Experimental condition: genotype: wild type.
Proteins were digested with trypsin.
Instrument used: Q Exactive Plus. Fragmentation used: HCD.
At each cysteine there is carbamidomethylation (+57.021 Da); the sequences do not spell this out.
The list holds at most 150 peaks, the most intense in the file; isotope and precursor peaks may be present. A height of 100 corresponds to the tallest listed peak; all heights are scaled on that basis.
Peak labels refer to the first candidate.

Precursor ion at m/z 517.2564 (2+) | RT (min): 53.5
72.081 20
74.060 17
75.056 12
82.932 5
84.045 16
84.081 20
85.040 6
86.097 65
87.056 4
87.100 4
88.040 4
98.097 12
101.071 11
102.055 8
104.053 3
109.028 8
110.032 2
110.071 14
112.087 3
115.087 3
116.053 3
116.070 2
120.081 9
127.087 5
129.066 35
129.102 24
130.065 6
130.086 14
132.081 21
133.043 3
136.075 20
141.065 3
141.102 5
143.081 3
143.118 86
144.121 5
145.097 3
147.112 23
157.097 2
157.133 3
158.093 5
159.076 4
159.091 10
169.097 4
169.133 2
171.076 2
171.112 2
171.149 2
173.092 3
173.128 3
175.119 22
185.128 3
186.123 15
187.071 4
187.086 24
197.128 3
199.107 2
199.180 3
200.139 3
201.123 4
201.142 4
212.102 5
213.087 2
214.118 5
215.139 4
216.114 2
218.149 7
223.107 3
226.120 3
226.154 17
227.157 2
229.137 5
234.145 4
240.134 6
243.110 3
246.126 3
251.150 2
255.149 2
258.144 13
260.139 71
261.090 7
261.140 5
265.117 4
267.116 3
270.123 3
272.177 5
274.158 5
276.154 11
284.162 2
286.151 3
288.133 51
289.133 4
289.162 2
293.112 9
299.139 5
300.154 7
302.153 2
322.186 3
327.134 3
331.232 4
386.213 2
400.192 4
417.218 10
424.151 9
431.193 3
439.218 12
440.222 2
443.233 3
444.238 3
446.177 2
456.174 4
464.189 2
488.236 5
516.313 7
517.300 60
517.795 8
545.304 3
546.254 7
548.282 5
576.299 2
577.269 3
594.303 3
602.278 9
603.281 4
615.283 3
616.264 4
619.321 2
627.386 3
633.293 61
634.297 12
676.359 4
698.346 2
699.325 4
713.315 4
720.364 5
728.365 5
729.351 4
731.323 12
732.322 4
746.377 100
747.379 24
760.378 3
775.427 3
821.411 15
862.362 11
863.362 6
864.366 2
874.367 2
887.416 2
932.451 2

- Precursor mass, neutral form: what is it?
  Take the m/z, subtract 1.00728, multiply what remains by 2, and you get 1032.498 Da.

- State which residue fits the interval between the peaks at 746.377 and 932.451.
  Delta = 186.074; match: tryptophan (W) (residue mass 186.079).

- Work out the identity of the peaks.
  175.119 [y1], 417.218 [y3], 633.293 [y5], 746.377 [y6], 932.451 [y7], 288.133 [b2], 158.093 [y1-NH3], 286.151 [y2-NH3], 400.192 [y3-NH3], 615.283 [y5-H2O], 616.264 [y5-NH3], 728.365 [y6-H2O], 729.351 [y6-NH3], 270.123 [b2-H2O], 74.060 [a1], 260.139 [a2], 84.045 [immonium E-H2O], 86.097 [immonium L/I], 87.056 [immonium N], 101.071 [immonium Q], 102.055 [immonium E], 112.087 [immonium R-NH3], 159.091 [immonium W], 87.100 [immonium L/I isotope], 261.140 [a2 isotope], 634.297 [y5 isotope], 747.379 [y6 isotope]

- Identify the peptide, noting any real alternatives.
  TWLSENQR
Confidence: 99%

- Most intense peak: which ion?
  Peak m/z 746.377 -> y6: the last 6 residues (LSENQR), charge 1+.

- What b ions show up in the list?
  b2.